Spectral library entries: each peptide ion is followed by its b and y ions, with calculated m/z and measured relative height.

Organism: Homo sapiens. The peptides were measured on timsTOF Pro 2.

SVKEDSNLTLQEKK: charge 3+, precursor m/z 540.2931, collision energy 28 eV
1) 380.68(4) [b7(2+)]
2) 404.25(22) [y3]
3) 430.27(16) [y7(2+)]
4) 437.22(29) [b8(2+)]
5) 444.25(21) [b4]
6) 487.29(13) [y8(2+)]
7) 487.74(19) [b9(2+)]
8) 530.80(31) [y9(2+)]
9) 532.31(31) [y4]
10) 559.27(10) [b5]
11) 645.39(24) [y5]
12) 646.30(18) [b6]
13) 652.84(34) [y11(2+)]
14) 716.89(100) [y12(2+)]
15) 746.44(28) [y6]
16) 760.35(21) [b7]
17) 859.52(17) [y7]
18) 873.43(19) [b8]
19) 973.57(2) [y8]
20) 974.48(20) [b9]
21) 1087.56(13) [b10]
22) 1304.67(12) [y11]

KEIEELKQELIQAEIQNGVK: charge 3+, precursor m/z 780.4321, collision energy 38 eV
1) 258.14(36) [b2]
2) 329.70(38) [y6(2+)]
3) 371.23(28) [b3]
4) 417.25(61) [y4]
5) 493.77(47) [y9(2+)]
6) 499.78(52) [b8(2+)]
7) 500.27(58) [b4]
8) 545.30(23) [y5]
9) 550.31(49) [y10(2+)]
10) 564.30(49) [b9(2+)]
11) 606.85(51) [y11(2+)]
12) 620.84(100) [b10(2+)]
13) 629.31(38) [b5]
14) 658.39(58) [y6]
15) 671.37(50) [y12(2+)]
16) 677.38(86) [b11(2+)]
17) 735.40(59) [y13(2+)]
18) 741.41(85) [b12(2+)]
19) 742.40(73) [b6]
20) 776.93(63) [b13(2+)]
21) 787.43(65) [y7]
22) 799.45(51) [y14(2+)]
23) 841.45(57) [b14(2+)]
24) 855.99(47) [y15(2+)]
25) 858.47(96) [y8]
26) 870.49(24) [b7]
27) 898.00(86) [b15(2+)]
28) 920.51(42) [y16(2+)]
29) 962.03(32) [b16(2+)]
30) 985.03(40) [y17(2+)]
31) 986.53(56) [y9]
32) 998.55(24) [b8]
33) 1041.58(55) [y18(2+)]
34) 1047.56(42) [b18(2+)]
35) 1097.09(50) [b19(2+)]
36) 1099.61(18) [y10]
37) 1106.10(44) [y19(2+)]
38) 1127.59(20) [b9]
39) 1212.69(33) [y11]
40) 1240.68(20) [b10]
41) 1341.74(26) [y12]
42) 1353.76(33) [b11]
43) 1469.80(32) [y13]

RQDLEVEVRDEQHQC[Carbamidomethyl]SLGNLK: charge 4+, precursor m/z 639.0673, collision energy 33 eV
1) 285.17(7) [b2]
2) 400.19(100) [b3]
3) 431.26(87) [y4]
4) 485.25(52) [b8(2+)]
5) 528.77(92) [y9(2+)]
6) 592.80(79) [y10(2+)]
7) 620.82(66) [b10(2+)]
8) 631.38(43) [y6]
9) 642.32(97) [b5]
10) 741.39(47) [b6]
11) 749.37(16) [b12(2+)]
12) 791.41(53) [y7]
13) 792.88(57) [y13(2+)]
14) 817.90(80) [b13(2+)]
15) 842.42(37) [y14(2+)]
16) 870.43(45) [b7]
17) 881.93(74) [b14(2+)]
18) 919.47(50) [y8]
19) 961.94(69) [b15(2+)]
20) 1005.46(69) [b16(2+)]
21) 1056.53(24) [y9]
22) 1147.53(47) [b19(2+)]

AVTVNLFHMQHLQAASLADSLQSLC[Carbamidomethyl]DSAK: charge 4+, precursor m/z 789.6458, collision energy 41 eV
1) 272.16(60) [b3]
2) 347.17(58) [y6(2+)]
3) 371.23(70) [b4]
4) 420.21(54) [y4]
5) 580.24(90) [y5]
6) 598.36(55) [b6]
7) 639.82(72) [b11(2+)]
8) 693.32(53) [y6]
9) 747.86(9) [y14(2+)]
10) 760.40(77) [b13(2+)]
11) 780.36(50) [y7]
12) 783.38(77) [y15(2+)]
13) 874.95(80) [b16(2+)]
14) 908.41(100) [y8]
15) 931.49(88) [b17(2+)]
16) 967.01(22) [b18(2+)]
17) 1021.50(57) [y9]
18) 1024.52(44) [b19(2+)]
19) 1068.04(46) [b20(2+)]
20) 1108.53(25) [y10]
21) 1223.56(37) [y11]
22) 1278.64(36) [b11]
23) 1391.73(63) [b12]

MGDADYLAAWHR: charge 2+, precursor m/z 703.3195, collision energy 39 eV
1) 304.10(49) [b3]
2) 312.18(24) [y2]
3) 375.13(68) [b4]
4) 490.16(54) [b5]
5) 498.26(26) [y3]
6) 569.29(41) [y4]
7) 640.33(100) [y5]
8) 653.22(95) [b6]
9) 753.42(47) [y6]
10) 766.31(25) [b7]
11) 837.34(27) [b8]
12) 908.38(31) [b9]
13) 916.48(26) [y7]
14) 1031.51(54) [y8]
15) 1102.54(32) [y9]
16) 1217.57(26) [y10]
17) 1231.52(13) [b11]
18) 1274.59(38) [y11]

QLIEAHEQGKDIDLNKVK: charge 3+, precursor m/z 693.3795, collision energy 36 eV
1) 565.33(97) [y10(2+)]
2) 693.88(94) [y12(2+)]
3) 797.93(82) [y14(2+)]
4) 821.42(40) [b7]
5) 829.51(36) [y7]
6) 862.45(100) [y15(2+)]
7) 918.99(65) [y16(2+)]
8) 944.54(55) [y8]
9) 975.54(77) [y17(2+)]
10) 1129.66(64) [y10]

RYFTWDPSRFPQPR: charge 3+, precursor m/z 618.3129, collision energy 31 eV
1) 492.77(100) [y8(2+)]
2) 568.29(21) [b4]
3) 605.29(27) [b9(2+)]
4) 678.83(3) [b10(2+)]
5) 754.37(24) [b5]
6) 767.38(29) [y12(2+)]
7) 791.38(19) [b12(2+)]
8) 848.92(37) [y13(2+)]
9) 869.39(29) [b6]

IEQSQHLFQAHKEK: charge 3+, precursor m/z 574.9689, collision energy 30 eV
1) 370.71(18) [y6(2+)]
2) 371.19(50) [b3]
3) 404.25(39) [y3]
4) 458.22(45) [b4]
5) 541.31(56) [y4]
6) 569.31(100) [y9(2+)]
7) 586.28(47) [b5]
8) 612.35(51) [y5]
9) 676.86(58) [y11(2+)]
10) 723.34(69) [b6]
11) 724.38(38) [b12(2+)]
12) 740.40(34) [y6]
13) 740.89(92) [y12(2+)]
14) 805.41(95) [y13(2+)]
15) 887.47(19) [y7]
16) 1000.56(40) [y8]
17) 1137.62(24) [y9]

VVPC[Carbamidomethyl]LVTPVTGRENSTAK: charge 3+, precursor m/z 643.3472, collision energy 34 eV
1) 406.23(5) [y4]
2) 482.25(5) [y9(2+)]
3) 520.27(26) [y5]
4) 580.31(54) [y11(2+)]
5) 630.83(100) [y12(2+)]
6) 649.32(54) [y6]
7) 680.36(76) [y13(2+)]
8) 736.91(53) [y14(2+)]
9) 816.92(32) [y15(2+)]
10) 862.44(13) [y8]
11) 865.45(67) [y16(2+)]
12) 963.49(30) [y9]
13) 1062.55(30) [y10]
14) 1159.61(30) [y11]
15) 1260.65(52) [y12]
16) 1359.72(24) [y13]
17) 1472.81(32) [y14]

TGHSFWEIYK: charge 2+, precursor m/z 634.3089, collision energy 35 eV
1) 845.36(58) [b7]
2) 885.45(34) [y6]
3) 958.44(86) [b8]
4) 972.48(68) [y7]
5) 1166.56(100) [y9]

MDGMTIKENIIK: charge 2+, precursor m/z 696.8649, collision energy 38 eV
1) 247.07(100) [b2]
2) 260.20(58) [y2]
3) 304.10(63) [b3]
4) 435.14(69) [b4]
5) 487.32(46) [y4]
6) 536.18(37) [b5]
7) 616.37(32) [y5]
8) 744.46(40) [y6]
9) 777.36(46) [b7]
10) 857.55(58) [y7]
11) 906.41(36) [b8]
12) 958.59(63) [y8]
13) 1020.45(66) [b9]
14) 1089.63(44) [y9]
15) 1133.53(53) [b10]
16) 1146.66(41) [y10]
17) 1246.62(62) [b11]
18) 1261.68(49) [y11]

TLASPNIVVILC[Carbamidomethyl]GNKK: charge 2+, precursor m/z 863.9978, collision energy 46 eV
1) 215.14(62) [b2]
2) 286.18(86) [b3]
3) 446.27(62) [y4]
4) 606.30(100) [y5]
5) 719.39(90) [y6]
6) 796.46(47) [b8]
7) 832.47(76) [y7]
8) 895.52(74) [b9]
9) 931.54(63) [y8]
10) 1008.61(42) [b10]
11) 1030.61(34) [y9]
12) 1143.69(64) [y10]
13) 1354.79(54) [y12]
14) 1441.82(22) [y13]
15) 1512.86(36) [y14]

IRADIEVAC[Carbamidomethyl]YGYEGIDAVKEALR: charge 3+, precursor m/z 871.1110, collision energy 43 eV
1) 270.19(31) [b2]
2) 359.24(35) [y3]
3) 393.75(7) [y7(2+)]
4) 434.75(72) [b8(2+)]
5) 451.26(68) [y8(2+)]
6) 456.26(69) [b4]
7) 488.28(41) [y4]
8) 507.80(89) [y9(2+)]
9) 514.76(75) [b9(2+)]
10) 536.31(64) [y10(2+)]
11) 569.34(72) [b5]
12) 600.83(14) [y11(2+)]
13) 616.38(74) [y5]
14) 624.81(98) [b11(2+)]
15) 682.36(50) [y12(2+)]
16) 698.38(18) [b6]
17) 710.88(59) [y13(2+)]
18) 715.45(36) [y6]
19) 770.86(100) [b13(2+)]
20) 786.48(47) [y7]
21) 792.41(76) [y14(2+)]
22) 797.45(92) [b7]
23) 799.37(37) [b14(2+)]
24) 855.91(88) [b15(2+)]
25) 868.49(70) [b8]
26) 872.42(49) [y15(2+)]
27) 901.51(71) [y8]
28) 907.94(65) [y16(2+)]
29) 913.42(82) [b16(2+)]
30) 948.94(44) [b17(2+)]
31) 1014.59(17) [y9]
32) 1022.00(91) [y18(2+)]
33) 1028.52(33) [b9]
34) 1071.62(91) [y10]
35) 1127.05(27) [b20(2+)]
36) 1171.57(64) [y21(2+)]
37) 1191.58(36) [b10]
38) 1200.66(48) [y11]
39) 1248.60(35) [b11]
40) 1249.62(22) [y22(2+)]
41) 1363.72(32) [y12]
42) 1420.74(29) [y13]
43) 1540.71(48) [b13]

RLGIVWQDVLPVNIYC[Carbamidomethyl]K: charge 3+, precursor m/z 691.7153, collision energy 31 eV
1) 447.23(70) [y7(2+)]
2) 484.77(57) [b8(2+)]
3) 503.77(83) [y8(2+)]
4) 534.30(72) [b9(2+)]
5) 539.37(87) [b5]
6) 583.29(49) [y4]
7) 590.85(100) [b10(2+)]
8) 697.33(33) [y5]
9) 725.45(64) [b6]
10) 796.40(9) [y6]
11) 802.47(82) [b14(2+)]
12) 817.42(77) [y13(2+)]
13) 853.50(32) [b7]
14) 893.45(50) [y7]
15) 968.53(60) [b8]
16) 1006.54(18) [y8]
17) 1067.60(78) [b9]
18) 1105.61(46) [y9]
19) 1180.68(36) [b10]
20) 1220.63(22) [y10]